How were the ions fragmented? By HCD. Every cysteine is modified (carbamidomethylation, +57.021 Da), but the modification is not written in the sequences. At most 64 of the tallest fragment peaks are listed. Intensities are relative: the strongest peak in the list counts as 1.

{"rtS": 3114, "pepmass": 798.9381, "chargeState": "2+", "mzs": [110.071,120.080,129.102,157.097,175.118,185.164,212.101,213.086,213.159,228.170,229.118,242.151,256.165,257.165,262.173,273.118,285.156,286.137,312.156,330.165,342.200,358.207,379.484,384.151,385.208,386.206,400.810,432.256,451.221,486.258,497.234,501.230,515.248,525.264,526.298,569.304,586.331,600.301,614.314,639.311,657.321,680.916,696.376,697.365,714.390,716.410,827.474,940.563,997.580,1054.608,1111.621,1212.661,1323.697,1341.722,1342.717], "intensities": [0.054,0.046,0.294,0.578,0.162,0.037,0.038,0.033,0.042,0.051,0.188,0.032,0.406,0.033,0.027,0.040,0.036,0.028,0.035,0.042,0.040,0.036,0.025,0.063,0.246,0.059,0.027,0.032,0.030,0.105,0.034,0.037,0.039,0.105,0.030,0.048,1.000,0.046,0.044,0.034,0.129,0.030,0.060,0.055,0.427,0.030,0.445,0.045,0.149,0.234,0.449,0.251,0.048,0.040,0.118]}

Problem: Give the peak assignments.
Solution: a1 = 129.10; b1 = 157.10; y1 = 175.12; int PGG = 212.10; a2 = 228.17; int VE = 229.12; int IQ = 242.15; b2 = 256.17; int TGGG = 273.12; int GGGL = 285.16; int VET-H2O = 312.16; int VET = 330.17; y3-NH3 = 358.21; b3 = 385.21; y4 = 432.26; b4 = 486.26; b5-H2O = 525.26; y6-NH3 = 569.30; y6 = 586.33; b6 = 600.30; b7-H2O = 639.31; b7 = 657.32; y7-H2O = 696.38; y7-NH3 = 697.37; y7 = 714.39; y8 = 827.47; y9 = 940.56; y10 = 997.58; y11 = 1054.61; y12 = 1111.62; y13 = 1212.66; y14-H2O = 1323.70; y14 = 1341.72

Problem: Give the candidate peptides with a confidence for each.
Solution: [+43.0058]-LVETGGGLIQPGGSLR
Est. probability: 99%

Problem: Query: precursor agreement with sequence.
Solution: Computed m/z 798.9388, giving -0.9 ppm error.